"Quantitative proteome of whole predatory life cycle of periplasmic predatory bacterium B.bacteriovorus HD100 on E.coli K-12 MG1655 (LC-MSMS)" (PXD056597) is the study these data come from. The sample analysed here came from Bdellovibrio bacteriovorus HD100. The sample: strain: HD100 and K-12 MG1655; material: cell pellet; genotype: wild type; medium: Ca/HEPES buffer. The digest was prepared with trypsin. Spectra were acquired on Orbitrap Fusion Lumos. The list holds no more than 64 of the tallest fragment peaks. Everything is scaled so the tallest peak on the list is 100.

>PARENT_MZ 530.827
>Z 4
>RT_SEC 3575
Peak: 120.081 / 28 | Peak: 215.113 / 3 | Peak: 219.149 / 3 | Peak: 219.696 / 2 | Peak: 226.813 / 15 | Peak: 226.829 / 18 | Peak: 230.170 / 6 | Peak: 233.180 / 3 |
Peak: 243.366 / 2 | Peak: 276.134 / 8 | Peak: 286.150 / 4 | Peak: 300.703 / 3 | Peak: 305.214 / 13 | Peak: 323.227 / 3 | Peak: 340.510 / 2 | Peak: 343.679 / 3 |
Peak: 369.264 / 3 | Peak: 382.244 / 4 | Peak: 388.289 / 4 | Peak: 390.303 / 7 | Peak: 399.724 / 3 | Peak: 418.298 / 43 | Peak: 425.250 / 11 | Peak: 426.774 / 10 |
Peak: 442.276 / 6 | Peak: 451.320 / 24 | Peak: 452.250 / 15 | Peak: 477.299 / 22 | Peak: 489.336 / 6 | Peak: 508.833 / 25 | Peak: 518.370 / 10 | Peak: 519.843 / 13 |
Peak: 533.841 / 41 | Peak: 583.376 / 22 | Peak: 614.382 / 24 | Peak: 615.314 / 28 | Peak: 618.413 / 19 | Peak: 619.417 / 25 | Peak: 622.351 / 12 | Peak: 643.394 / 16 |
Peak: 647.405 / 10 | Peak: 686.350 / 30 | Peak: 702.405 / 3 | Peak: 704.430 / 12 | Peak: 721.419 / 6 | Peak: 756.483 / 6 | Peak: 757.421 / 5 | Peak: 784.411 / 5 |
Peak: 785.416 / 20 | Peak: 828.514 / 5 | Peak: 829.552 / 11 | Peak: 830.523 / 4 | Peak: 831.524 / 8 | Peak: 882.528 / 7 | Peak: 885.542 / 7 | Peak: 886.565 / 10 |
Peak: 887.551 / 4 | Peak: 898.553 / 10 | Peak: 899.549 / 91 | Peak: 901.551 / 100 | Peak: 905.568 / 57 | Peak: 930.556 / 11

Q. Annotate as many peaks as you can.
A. 305.214 is intact tag | 369.264 is b_1^2 | 426.774 is b_2^2 | 451.320 is y_1 | 477.299 is b_3^2 | 533.841 is b_4^2 | 583.376 is b_5^2 | 614.382 is y_2 | 647.405 is b_6^2 | 704.430 is b_7^2

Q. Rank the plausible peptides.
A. {"(+304.21)-K(+304.21)DTIVQNVYK(+304.21)": 0.99}

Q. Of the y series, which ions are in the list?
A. y1 and y2.